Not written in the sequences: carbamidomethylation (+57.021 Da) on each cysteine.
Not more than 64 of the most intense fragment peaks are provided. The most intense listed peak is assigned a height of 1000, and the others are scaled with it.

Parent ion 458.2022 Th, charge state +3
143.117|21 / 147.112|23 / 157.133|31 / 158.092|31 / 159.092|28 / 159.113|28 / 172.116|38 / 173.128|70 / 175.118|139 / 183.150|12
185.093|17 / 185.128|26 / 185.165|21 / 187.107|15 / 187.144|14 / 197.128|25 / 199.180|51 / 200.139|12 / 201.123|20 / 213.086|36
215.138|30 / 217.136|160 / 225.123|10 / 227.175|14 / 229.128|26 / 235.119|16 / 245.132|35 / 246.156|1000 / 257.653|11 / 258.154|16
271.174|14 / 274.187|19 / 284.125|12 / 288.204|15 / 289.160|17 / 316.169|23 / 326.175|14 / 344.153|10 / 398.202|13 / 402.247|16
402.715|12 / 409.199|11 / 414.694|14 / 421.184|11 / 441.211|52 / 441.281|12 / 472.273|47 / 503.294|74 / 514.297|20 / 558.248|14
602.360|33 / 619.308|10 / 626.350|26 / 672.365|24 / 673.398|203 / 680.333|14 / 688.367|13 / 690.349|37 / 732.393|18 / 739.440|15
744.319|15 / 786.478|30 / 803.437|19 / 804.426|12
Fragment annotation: y1+ at 175.118, y3+ at 421.184, y4+ at 558.248, y5+ at 744.319, b2+ at 201.123, y1-NH3+ at 158.092, a2+ at 173.128, W immonium at 159.092
Best match: TVPDTDWHMDR
Est. probability: 90%
Runners-up: nothing close
Mods: none; Formula: C58H85N17O20S; Intensity explained: 11%; Precursor neutral mass: 1371.585 Da; Residues the ladder does not order: T1-V2, P3-D6, M9-D10

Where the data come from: Source organism: Cupriavidus metallidurans CH34. Conditions of this sample: medium: Tris-buffered mineral salt medium with sodium gluconate. Digest: trypsin. Acquisition details: instrument Orbitrap Exploris 480, fragmentation HCD.